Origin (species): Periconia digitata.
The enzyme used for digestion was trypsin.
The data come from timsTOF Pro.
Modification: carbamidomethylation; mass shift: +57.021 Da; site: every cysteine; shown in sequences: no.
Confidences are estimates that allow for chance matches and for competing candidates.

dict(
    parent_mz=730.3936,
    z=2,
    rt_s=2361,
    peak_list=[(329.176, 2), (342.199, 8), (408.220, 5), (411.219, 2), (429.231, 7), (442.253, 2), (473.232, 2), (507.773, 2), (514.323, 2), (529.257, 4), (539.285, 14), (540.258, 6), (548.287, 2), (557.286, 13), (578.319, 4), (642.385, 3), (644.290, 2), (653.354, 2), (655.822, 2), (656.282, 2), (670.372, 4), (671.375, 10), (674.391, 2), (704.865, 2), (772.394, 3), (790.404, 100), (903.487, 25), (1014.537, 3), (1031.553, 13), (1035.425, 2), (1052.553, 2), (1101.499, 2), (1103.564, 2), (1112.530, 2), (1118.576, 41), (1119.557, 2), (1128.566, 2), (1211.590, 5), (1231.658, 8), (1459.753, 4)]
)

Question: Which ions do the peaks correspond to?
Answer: 408.22 is y(4); 578.32 is y(6); 790.40 is y(8); 903.49 is y(9); 1031.55 is y(10); 1118.58 is y(11); 1231.66 is y(12); 342.20 is b(3); 429.23 is b(4); 557.29 is b(5); 670.37 is b(6); 1052.55 is b(10); 772.39 is y(8)-H2O; 411.22 is b(4)-H2O; 540.26 is b(5)-NH3

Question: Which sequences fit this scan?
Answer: DLLSQLPDGIFGGK (99%)

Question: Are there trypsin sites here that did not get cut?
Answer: Count: 0.

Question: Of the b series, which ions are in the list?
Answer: b3, b4, b5, b6 and b10.

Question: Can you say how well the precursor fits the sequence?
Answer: Since the calculated m/z is 730.3932, the error works out to +0.5 ppm.